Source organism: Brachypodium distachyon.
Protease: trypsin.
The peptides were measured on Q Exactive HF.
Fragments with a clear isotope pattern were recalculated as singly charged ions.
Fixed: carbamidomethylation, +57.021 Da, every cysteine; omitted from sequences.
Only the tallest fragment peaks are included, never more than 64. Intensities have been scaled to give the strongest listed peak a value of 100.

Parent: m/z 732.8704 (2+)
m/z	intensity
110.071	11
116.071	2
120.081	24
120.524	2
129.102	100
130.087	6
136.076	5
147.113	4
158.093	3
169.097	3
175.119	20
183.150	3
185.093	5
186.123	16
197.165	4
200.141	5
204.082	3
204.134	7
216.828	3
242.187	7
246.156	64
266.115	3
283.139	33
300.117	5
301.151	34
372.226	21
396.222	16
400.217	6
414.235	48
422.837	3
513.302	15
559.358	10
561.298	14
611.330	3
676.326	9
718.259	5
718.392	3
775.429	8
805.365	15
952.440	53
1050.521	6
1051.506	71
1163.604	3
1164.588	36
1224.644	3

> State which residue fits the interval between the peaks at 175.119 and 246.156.
It works out to 71.037, which fits alanine (A) (residue mass 71.037).

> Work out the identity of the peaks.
[(175.119, "y1"), (246.156, "y2"), (561.298, "y5"), (676.326, "y6"), (805.365, "y7"), (952.440, "y8"), (1051.506, "y9"), (1164.588, "y10"), (301.151, "b3"), (414.235, "b4"), (513.302, "b5"), (158.093, "y1-NH3"), (283.139, "b3-H2O"), (396.222, "b4-H2O"), (186.123, "internal GK"), (242.187, "internal KI"), (120.081, "imm F")]

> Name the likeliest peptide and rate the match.
1. DGKIVFEN[+0.9840]TVDAR (prob. 0.99)